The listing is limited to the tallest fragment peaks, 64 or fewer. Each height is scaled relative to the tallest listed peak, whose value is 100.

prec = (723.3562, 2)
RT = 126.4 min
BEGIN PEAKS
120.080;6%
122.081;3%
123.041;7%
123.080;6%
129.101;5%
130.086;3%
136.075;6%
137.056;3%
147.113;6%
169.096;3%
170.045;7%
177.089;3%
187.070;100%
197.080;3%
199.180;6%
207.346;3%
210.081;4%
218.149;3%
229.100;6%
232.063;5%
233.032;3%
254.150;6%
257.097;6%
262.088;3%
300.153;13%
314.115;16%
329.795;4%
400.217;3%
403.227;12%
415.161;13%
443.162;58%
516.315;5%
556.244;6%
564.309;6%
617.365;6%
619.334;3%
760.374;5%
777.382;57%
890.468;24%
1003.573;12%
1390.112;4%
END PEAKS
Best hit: C[Pyro-carbamidomethyl]LGELIC[Carbamidomethyl]TLNAAK (moderate)
Precursor neutral mass: 1444.698 Da
Ions assigned:
BEGIN PEAKS
120.080;6% <unassigned>
122.081;3% <unassigned>
123.041;7% <unassigned>
123.080;6% <unassigned>
129.101;5% <y1-H2O>
130.086;3% <y1-NH3>
136.075;6% <unassigned>
137.056;3% <unassigned>
147.113;6% <y1>
169.096;3% <unassigned>
170.045;7% <unassigned>
177.089;3% <unassigned>
187.070;100% <int. GE>
197.080;3% <unassigned>
199.180;6% <unassigned>
207.346;3% <unassigned>
210.081;4% <unassigned>
218.149;3% <y2>
229.100;6% <a2>
232.063;5% <unassigned>
233.032;3% <unassigned>
254.150;6% <unassigned>
257.097;6% <b2>
262.088;3% <int. C[Carbamidomethyl]T>
300.153;13% <int. LGE>
314.115;16% <b3>
329.795;4% <unassigned>
400.217;3% <int. TLNA>
403.227;12% <y4>
415.161;13% <unassigned>
443.162;58% <b4>
516.315;5% <y5>
556.244;6% <b5>
564.309;6% <unassigned>
617.365;6% <y6>
619.334;3% <unassigned>
760.374;5% <y7-NH3>
777.382;57% <y7>
890.468;24% <y8>
1003.573;12% <y9>
1390.112;4% <unassigned>
END PEAKS

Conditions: The sample originates from Rattus norvegicus. Sample details: material: neonatal cardiomyocyte and sympathetic neuron co-culture cells; treatment: co-culture with sympathetic stellate neurons. Digestion enzyme: trypsin. Analysis was carried out on Q Exactive.